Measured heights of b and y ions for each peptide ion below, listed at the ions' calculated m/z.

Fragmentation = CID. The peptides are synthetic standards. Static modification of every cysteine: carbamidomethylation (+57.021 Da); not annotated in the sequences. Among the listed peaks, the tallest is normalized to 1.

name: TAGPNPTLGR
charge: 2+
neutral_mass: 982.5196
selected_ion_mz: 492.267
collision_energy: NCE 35
MZ: [406.225, 543.325, 377.714, 811.442, 441.743, 232.140, 345.224, 754.421, 441.209, 173.092, 657.368, 175.119, 329.188, 230.114, 446.272, 809.415, 639.310, 752.394, 538.262, 272.166, 327.166, 882.479]
y: [1.00, 0.27, 0.25, 0.18, 0.08, 0.07, 0.07, 0.06, 0.06, 0.05, 0.03, 0.03, 0.03, 0.02, 0.02, 0.02, 0.01, 0.01, 0.01, 0.01, 0.01, 0.01]
ann: ["y8^2+", "y5", "y7^2+", "y8", "y9^2+", "y2", "y3", "y7", "b5", "b2", "y6", "y1", "y6^2+", "b3", "y4", "b9", "b7", "b8", "b6", "y5^2+", "b4", "y9"]

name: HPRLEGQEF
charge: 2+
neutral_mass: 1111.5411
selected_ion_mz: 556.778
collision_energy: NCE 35
MZ: [474.238, 975.489, 488.248, 409.717, 818.427, 633.347, 878.437, 235.119, 947.469, 690.368, 722.336, 504.304, 480.209, 391.220, 295.129, 166.086, 317.177, 609.251, 345.688, 423.187]
y: [1.00, 0.47, 0.33, 0.18, 0.15, 0.14, 0.13, 0.10, 0.06, 0.04, 0.03, 0.03, 0.03, 0.03, 0.03, 0.03, 0.01, 0.01, 0.01, 0.01]
ann: ["b8^2+", "y8", "y8^2+", "b7^2+", "b7", "b5", "y7", "b2", "b8", "b6", "y6", "b4", "y4", "b3", "y2", "y1", "b5^2+", "y5", "b6^2+", "y3"]

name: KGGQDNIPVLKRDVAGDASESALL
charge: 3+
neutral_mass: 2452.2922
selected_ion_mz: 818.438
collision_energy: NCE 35
MZ: [1105.064, 713.358, 882.474, 1026.029, 1163.106, 1106.084, 796.449, 909.479, 1161.606, 760.931, 961.508, 1069.545, 711.397, 805.394, 917.992, 810.410, 690.367, 984.542, 1022.563, 716.376, 486.231, 600.274, 933.452, 1042.055, 822.452, 1032.521, 1134.595, 371.204, 405.709, 357.182, 575.833, 511.785, 862.415, 455.243, 772.918, 1150.658, 532.298, 245.186, 619.330, 1306.759, 316.223, 652.328, 927.520, 1147.548, 824.960, 1431.744, 870.978, 403.255, 1303.649, 1591.891, 243.145, 1968.076, 1544.828]
y: [1.00, 0.43, 0.39, 0.28, 0.26, 0.19, 0.18, 0.16, 0.16, 0.16, 0.15, 0.15, 0.10, 0.09, 0.09, 0.09, 0.08, 0.08, 0.07, 0.06, 0.06, 0.06, 0.05, 0.04, 0.04, 0.04, 0.03, 0.03, 0.03, 0.03, 0.03, 0.03, 0.03, 0.03, 0.02, 0.02, 0.02, 0.02, 0.02, 0.01, 0.01, 0.01, 0.01, 0.01, 0.01, 0.01, 0.01, 0.01, 0.01, 0.01, 0.01, 0.01, 0.01]
ann: ["b22^2+", "b7", "b17^2+", "b20^2+", "y23^2+", "y21^2+", "b15^2+", "b9", "b23^2+", "b14^2+", "b19^2+", "b21^2+", "b13^2+", "y8", "b18^2+", "b8", "y7", "y19^2+", "b10", "y14^2+", "b5", "b6", "y10", "y20^2+", "y16^2+", "y11", "y22^2+", "b4", "b8^2+", "b7^2+", "b11^2+", "b10^2+", "y9", "b9^2+", "y15^2+", "b11", "y5", "y2", "y6", "b12", "y3", "y13^2+", "y18^2+", "y12", "b16^2+", "y14", "y17^2+", "y4", "y13", "b15", "b3", "y19", "y15"]

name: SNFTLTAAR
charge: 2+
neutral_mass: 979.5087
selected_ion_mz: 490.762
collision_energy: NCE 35
MZ: [632.373, 418.241, 779.441, 531.325, 349.151, 202.082, 175.119, 563.282, 450.198, 317.193, 447.246, 390.224, 806.404, 246.156, 664.330, 735.367, 266.166, 893.484]
y: [1.00, 0.88, 0.80, 0.71, 0.40, 0.40, 0.40, 0.39, 0.38, 0.27, 0.25, 0.21, 0.19, 0.17, 0.16, 0.12, 0.03, 0.01]
ann: ["y6", "y4", "y7", "y5", "b3", "b2", "y1", "b5", "b4", "y3", "y8^2+", "y7^2+", "b8", "y2", "b6", "b7", "y5^2+", "y8"]

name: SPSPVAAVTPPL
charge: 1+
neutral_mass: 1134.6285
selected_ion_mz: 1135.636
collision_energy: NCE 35
MZ: [810.436, 709.388, 907.488, 610.320, 1004.541, 539.282, 864.519, 468.245, 951.551, 427.255, 668.398, 326.207, 369.177, 526.324, 597.361, 1048.604]
y: [1.00, 0.41, 0.11, 0.10, 0.08, 0.05, 0.03, 0.03, 0.03, 0.02, 0.02, 0.01, 0.01, 0.01, 0.01, 0.01]
ann: ["b9", "b8", "b10", "b7", "b11", "b6", "y9", "b5", "y10", "y4", "y7", "y3", "b4", "y5", "y6", "y11"]

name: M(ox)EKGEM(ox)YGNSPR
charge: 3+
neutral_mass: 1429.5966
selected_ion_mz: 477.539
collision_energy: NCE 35
MZ: [530.268, 451.175, 693.331, 369.643, 738.280, 473.247, 359.204, 347.169, 577.767, 536.707, 420.687, 513.719, 591.244, 580.223, 272.172, 462.202, 642.288, 405.180, 296.126, 277.085, 901.343, 175.119, 237.127, 958.365, 265.638, 628.750, 840.367, 1026.431, 180.106, 1072.407, 203.094]
y: [1.00, 0.73, 0.65, 0.53, 0.35, 0.30, 0.28, 0.26, 0.23, 0.17, 0.15, 0.15, 0.14, 0.12, 0.11, 0.08, 0.07, 0.06, 0.06, 0.05, 0.04, 0.02, 0.02, 0.02, 0.01, 0.01, 0.01, 0.01, 0.01, 0.01, 0.01]
ann: ["y5", "b7^2+", "y6", "b6^2+", "b6", "y4", "y3", "y6^2+", "y10^2+", "b9^2+", "y7^2+", "y9^2+", "b5", "b10^2+", "y2", "b4", "y11^2+", "b3", "b5^2+", "b2", "b7", "y1", "y4^2+", "b8", "y5^2+", "b11^2+", "y7", "y9", "y3^2+", "b9", "b3^2+"]

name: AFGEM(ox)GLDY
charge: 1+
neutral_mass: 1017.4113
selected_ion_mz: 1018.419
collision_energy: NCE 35
MZ: [837.345, 722.318, 800.313, 614.249, 552.212, 609.234, 947.382, 743.292, 405.177, 467.214, 410.192, 297.108]
y: [1.00, 0.52, 0.28, 0.18, 0.11, 0.06, 0.04, 0.03, 0.02, 0.01, 0.01, 0.01]
ann: ["b8", "b7", "y7", "y5", "b5", "b6", "y8", "y6", "b4", "y4", "y3", "y2"]

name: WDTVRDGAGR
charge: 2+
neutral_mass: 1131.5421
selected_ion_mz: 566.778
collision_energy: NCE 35
MZ: [416.225, 360.199, 773.358, 475.226, 958.438, 473.739, 658.331, 175.119, 365.701, 901.416, 302.114, 403.161, 502.230, 303.178, 451.212, 316.167, 631.327, 232.140, 415.693, 830.379, 479.723, 730.395, 831.443, 387.182, 238.117, 946.470]
y: [1.00, 0.36, 0.32, 0.07, 0.04, 0.04, 0.03, 0.02, 0.02, 0.01, 0.01, 0.01, 0.01, 0.01, 0.01, 0.01, 0.01, 0.01, 0.01, 0.01, 0.01, 0.01, 0.01, 0.01, 0.01, 0.01]
ann: ["y8^2+", "y4", "b6", "y5", "b9", "y9^2+", "b5", "y1", "y7^2+", "b8", "b2", "b3", "b4", "y3", "b8^2+", "y6^2+", "y6", "y2", "b7^2+", "b7", "b9^2+", "y7", "y8", "b6^2+", "y5^2+", "y9"]